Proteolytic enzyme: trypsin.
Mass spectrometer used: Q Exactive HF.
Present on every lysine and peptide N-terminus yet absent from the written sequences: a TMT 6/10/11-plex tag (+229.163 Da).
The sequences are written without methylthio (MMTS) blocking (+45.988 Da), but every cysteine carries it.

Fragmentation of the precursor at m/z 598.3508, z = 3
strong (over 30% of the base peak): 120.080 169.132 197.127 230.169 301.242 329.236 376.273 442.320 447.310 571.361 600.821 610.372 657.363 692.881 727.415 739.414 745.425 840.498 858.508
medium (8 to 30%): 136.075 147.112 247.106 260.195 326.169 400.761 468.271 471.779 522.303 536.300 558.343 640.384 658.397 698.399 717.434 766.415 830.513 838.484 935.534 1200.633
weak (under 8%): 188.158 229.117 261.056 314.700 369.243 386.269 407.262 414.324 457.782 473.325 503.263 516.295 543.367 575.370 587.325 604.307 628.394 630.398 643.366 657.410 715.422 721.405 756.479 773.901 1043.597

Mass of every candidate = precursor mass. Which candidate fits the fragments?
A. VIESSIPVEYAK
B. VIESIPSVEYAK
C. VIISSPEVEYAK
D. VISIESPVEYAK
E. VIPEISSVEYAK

The peptide is VIESSIPVEYAK (A).

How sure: 0.99
Fragment matches: Imm-Y (136.08) | internal PV-CO (169.13) | internal PV (197.13) | internal VE (229.12) | whole tag (230.17) | a1 (301.24) | internal PVE (326.17) | b1 (329.24) | y1 (376.27) | a2 (414.32) | b2 (442.32) | y2 (447.31) | y6++ (468.27) | y7-NH3++ (516.30) | a3 (543.37) | b3 (571.36) | y3 (610.37) | a4 (630.40) | b4-H2O (640.38) | b4 (658.40) | a5 (717.43) | y4-H2O (721.41) | b5-H2O (727.42) | y4 (739.41) | b5 (745.43) | a6 (830.51) | y5 (838.48) | b6-H2O (840.50) | b6 (858.51) | y6 (935.53)